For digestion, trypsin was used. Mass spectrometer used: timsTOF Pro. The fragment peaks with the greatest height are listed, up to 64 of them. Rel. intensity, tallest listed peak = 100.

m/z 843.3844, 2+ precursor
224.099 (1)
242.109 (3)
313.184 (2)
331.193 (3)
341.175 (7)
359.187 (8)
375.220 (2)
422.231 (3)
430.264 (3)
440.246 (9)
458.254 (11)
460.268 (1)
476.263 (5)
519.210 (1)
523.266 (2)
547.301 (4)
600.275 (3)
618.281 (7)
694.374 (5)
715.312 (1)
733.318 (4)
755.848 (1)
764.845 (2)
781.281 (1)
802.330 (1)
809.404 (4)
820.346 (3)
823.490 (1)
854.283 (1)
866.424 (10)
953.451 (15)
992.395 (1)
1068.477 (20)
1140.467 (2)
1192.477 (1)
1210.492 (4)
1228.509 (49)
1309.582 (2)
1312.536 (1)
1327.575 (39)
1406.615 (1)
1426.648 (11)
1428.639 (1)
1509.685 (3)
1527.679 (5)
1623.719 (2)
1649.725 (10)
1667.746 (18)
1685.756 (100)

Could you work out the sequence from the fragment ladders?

Neutral precursor mass: 1684.754 Da, from m/z 843.3844 at charge 2+.

The y-ion series, read from the C-terminus, with a start of 19.018 (water plus a proton):
y? 375.220: +356.202 = a gap, not read here
y? 476.263: +101.043 = T
y? 547.301: +71.038 = A
y? 694.374: +147.073 = F
y? 809.404: +115.030 = D
y? 866.424: +57.020 = G
y? 953.451: +87.027 = S
y? 1068.477: +115.026 = D
y? 1228.509: +160.032 = C(+57.02)
y? 1327.575: +99.066 = V
y? 1426.648: +99.073 = V
y? 1527.679: +101.031 = T
MH+ minus the last y ion: 158.08 = a gap that fits A + S, or G + T (order open)

b series from the N-terminal end, starting value H+ (1.007):
b? 359.187: +358.180 = a gap, not read here
b? 458.254: +99.067 = V
b? 618.281: +160.027 = C(+57.02)
b? 733.318: +115.037 = D
b? 820.346: +87.028 = S
b? 992.395: +172.049 = a gap that fits D + G (order open)
b? 1210.492: +218.097 = a gap that fits A + F (order open)

Sequence with mass gaps: (158.08 Da)TVVC(cam)DSGDFAT(356.202 Da).

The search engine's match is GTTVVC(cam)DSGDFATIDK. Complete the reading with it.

- GT: calculated 158.069, observed 158.08
- IDK: calculated 356.206, observed 356.202
Total: 1684.761 Da calculated, 1684.754 Da from the precursor.

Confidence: 0.99
Peak annotations: b3-H2O at 242.109 | a4 at 331.193 | b4-H2O at 341.175 | b4 at 359.187 | y3 at 375.220 | a5 at 430.264 | b5-H2O at 440.246 | b5 at 458.254 | y4 at 476.263 | y5 at 547.301 | b6-H2O at 600.275 | b6 at 618.281 | y6 at 694.374 | b7-H2O at 715.312 | b7 at 733.318 | y14-NH3^2 at 755.848 | b8-H2O at 802.330 | y7 at 809.404 | b8 at 820.346 | y8 at 866.424 | y9 at 953.451 | b10 at 992.395 | y10 at 1068.477 | b12-H2O at 1192.477 | b12 at 1210.492 | y11 at 1228.509 | y12-H2O at 1309.582 | y12 at 1327.575 | b14-H2O at 1406.615 | y13 at 1426.648 | y14-H2O at 1509.685 | y14 at 1527.679 | parent at 1685.756